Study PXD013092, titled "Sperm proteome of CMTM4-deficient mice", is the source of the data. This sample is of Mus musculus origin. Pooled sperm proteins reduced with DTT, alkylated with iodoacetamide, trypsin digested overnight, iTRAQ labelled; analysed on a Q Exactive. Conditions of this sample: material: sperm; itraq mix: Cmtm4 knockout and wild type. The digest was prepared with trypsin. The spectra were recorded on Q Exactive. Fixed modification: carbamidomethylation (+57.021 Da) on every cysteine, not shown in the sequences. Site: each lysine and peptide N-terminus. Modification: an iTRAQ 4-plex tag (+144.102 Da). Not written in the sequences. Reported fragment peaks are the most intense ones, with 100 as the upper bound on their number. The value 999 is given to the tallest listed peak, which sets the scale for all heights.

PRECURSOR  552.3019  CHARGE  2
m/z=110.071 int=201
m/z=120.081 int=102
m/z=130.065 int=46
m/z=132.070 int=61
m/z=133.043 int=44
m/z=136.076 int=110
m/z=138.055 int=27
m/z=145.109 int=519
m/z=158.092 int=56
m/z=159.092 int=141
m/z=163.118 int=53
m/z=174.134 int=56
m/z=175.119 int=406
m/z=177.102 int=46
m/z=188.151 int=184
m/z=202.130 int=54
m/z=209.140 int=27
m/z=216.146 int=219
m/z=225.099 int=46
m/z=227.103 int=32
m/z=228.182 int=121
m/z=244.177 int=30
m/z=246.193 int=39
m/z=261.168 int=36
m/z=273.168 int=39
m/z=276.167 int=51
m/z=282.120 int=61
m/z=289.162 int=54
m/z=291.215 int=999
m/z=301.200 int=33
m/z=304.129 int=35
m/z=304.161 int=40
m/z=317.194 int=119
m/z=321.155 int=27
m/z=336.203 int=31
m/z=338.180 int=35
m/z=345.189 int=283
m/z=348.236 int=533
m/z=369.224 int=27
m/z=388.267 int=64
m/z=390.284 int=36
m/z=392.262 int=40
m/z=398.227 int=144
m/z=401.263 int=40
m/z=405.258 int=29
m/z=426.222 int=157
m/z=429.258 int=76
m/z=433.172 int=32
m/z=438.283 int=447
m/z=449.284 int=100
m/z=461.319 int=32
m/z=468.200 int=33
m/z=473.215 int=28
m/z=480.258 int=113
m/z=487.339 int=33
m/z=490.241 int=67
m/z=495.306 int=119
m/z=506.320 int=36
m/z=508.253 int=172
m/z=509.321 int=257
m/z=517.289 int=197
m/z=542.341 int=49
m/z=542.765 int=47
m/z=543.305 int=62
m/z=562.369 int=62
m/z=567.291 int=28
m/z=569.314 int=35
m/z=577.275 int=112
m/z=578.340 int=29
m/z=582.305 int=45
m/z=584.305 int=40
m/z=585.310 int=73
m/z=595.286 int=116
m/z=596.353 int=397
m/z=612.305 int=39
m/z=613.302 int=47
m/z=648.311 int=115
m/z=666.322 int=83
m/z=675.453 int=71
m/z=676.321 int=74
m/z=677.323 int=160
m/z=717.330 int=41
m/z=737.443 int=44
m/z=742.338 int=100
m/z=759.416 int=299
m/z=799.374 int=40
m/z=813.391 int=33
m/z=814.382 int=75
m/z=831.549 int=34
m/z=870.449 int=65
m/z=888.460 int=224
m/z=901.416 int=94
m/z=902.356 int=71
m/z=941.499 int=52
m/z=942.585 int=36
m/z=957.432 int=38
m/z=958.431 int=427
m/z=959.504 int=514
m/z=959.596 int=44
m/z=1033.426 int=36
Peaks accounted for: 291.215 y1, 438.283 y2, 509.321 y3, 888.460 y6, 216.146 b1, 595.286 b4, 666.322 b5, 813.391 b6, 870.449 y6-18, 577.275 b4-18, 648.311 b5-18, 188.151 a1, 567.291 a4, 120.081 imm. F, 136.076 imm. Y, 145.109 whole tag
Match: ASYEAFK (prob. 65%)
Measured neutral mass: 1102.589 Da